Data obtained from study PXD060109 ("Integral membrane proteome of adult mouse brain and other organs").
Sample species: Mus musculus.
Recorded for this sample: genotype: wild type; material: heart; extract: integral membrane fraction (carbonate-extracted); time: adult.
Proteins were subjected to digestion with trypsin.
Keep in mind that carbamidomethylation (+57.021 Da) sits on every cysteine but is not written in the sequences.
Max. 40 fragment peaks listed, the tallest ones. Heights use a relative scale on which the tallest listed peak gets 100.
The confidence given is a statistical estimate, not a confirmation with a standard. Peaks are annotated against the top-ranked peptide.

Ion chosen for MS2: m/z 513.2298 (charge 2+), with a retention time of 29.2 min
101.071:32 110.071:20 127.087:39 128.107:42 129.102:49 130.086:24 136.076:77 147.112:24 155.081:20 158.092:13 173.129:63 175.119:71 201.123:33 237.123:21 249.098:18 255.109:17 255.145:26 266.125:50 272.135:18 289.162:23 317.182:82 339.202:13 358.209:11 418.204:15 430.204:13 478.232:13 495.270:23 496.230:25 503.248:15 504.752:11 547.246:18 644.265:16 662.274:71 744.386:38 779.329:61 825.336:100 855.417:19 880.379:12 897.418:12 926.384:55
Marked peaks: Y immonium = 136.076; y1-17 = 158.092; a2 = 173.129; y1 = 175.119; b2 = 201.123; y2-17 = 272.135; y2 = 289.162; y3 = 418.204; y4 = 547.246; y5-18 = 644.265; y5 = 662.274; y6 = 825.336; y7 = 926.384
Best match: VTYS(+27.99)EENR
Estimated confidence: very likely, 90%
Not ruled out: none in contention
Modified residues: formylation on S4
Calculated mass: 1024.4462 Da
Error: -1.1 ppm
Explained intensity: 44%
Backbone bonds with an ion: 7 of 7
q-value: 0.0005
Protein match: Urea transporter 1 (Slc14a1, Q8VHL0)
Protein positions: 362-369
Species: Mus musculus
Observed mass: 1024.445 Da
Order taken from the database: none